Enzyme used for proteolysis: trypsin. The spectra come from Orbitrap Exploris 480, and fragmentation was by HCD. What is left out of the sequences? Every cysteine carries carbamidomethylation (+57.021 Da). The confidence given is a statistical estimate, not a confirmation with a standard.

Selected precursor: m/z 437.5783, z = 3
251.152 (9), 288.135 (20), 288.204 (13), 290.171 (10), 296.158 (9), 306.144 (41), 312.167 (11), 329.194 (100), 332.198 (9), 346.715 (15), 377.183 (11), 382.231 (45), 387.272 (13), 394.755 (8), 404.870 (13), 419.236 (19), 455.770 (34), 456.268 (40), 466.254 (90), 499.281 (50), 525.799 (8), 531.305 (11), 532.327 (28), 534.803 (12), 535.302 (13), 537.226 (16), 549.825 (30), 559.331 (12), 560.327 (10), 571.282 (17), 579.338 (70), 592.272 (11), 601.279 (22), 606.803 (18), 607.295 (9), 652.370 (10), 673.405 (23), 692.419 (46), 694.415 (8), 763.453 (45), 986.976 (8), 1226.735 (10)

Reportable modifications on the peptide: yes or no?
No, there is none to report.

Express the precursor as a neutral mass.
Applying (m/z − 1.00728) × 3 yields 1309.713 Da.

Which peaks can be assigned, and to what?
329.194: y3 | 466.254: y4 | 579.338: y5 | 499.281: y9++ | 692.419: y6 | 763.453: y7 | 382.231: y7++ | 306.144: internal ASF | 456.268: y8++ M+1 | 455.770: y8++ | 288.135: internal ASF-H2O | 346.715: y6++ | 535.302: y10++ M+1 | 534.803: y10++ | 377.183: internal ASFA | 312.167: y3-NH3 | 290.171: y5++ | 296.158: b3-H2O | 332.198: internal FAL | 251.152: internal LH | 525.799: y10-H2O++

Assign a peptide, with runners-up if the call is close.
ELASFALLHPGR, 99%